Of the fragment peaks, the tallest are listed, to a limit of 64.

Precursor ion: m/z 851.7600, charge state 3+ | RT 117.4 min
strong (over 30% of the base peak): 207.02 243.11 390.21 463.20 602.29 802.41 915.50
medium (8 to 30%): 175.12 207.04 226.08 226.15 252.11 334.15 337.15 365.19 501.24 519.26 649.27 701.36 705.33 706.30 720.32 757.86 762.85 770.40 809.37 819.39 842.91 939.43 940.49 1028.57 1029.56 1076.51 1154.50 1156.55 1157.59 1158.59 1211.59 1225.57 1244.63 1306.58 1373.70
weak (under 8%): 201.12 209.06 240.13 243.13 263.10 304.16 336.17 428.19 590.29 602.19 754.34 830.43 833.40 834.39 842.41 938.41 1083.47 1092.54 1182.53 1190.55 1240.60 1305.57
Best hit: NQKPKPENQDESELLTVPDGWK via the M+1 peak (0.90)
Chemical formula: C111H174N30O39; Calculated mass: 2551.2554 Da; Share of listed intensity explained: 48%; Protein: KRR1 small subunit processome component homolog (KRR1, Q13601); Location: 20-41; Species: Homo sapiens; Precursor neutral mass: 2552.258 Da (M+1 peak); Residues the ladder does not order: N1-Q2, K3-D10, S12-E13, P18-D19, G20-K22
Marked peaks:
390.21	y3 +GWK
602.29	y5 +PD
701.36	y6 +V
802.41	y7 +T
915.50	y8 +L
1028.57	y9 +L
1244.63	y11 +SE
1373.70	y12 +E
243.11	b2 +NQ
590.29	b10^2
762.85	b13^2 +ESE
819.39	b14^2 +L
226.08	b2-NH3
754.34	b13-NH3^2
201.12	int. TV
226.15	int. KP
243.13	int. EL

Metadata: The sample was obtained from Homo sapiens. Recorded for this sample: strain: OVISE; material: cultured cells; genotype: ARID1A mutant with tet-inducible wild-type ARID1A; treatment: vehicle (DMSO); time: 96 h; medium: RPMI 1640 with 10% fetal calf serum. Protease: trypsin. The experiment used HCD for fragmentation.